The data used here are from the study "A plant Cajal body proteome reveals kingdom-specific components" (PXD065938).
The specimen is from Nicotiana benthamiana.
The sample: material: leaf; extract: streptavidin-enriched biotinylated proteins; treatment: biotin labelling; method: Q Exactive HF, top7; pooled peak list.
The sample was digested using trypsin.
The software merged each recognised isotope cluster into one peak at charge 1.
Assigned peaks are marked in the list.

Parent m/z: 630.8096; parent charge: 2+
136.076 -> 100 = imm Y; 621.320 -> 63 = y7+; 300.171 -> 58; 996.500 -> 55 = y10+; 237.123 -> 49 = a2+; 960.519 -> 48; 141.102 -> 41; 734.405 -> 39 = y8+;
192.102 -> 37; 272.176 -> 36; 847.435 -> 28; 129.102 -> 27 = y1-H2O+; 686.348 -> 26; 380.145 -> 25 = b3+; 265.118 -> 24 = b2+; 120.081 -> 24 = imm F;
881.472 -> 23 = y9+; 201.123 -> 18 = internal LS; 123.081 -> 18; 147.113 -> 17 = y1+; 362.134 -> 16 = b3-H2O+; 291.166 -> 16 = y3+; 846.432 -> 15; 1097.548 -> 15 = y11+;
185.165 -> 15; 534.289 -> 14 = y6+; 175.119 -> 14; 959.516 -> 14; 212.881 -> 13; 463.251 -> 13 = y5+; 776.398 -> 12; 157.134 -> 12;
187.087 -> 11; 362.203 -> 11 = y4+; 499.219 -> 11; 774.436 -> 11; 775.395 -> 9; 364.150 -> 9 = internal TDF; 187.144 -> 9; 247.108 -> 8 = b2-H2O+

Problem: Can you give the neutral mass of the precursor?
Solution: Take the m/z, subtract 1.00728, multiply what remains by 2, and you get 1259.605 Da.

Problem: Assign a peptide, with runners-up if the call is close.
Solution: YTDFLSATASGK, 99%

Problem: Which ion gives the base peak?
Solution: The ion observed at m/z 136.076 is imm Y. It represents the immonium ion of tyrosine.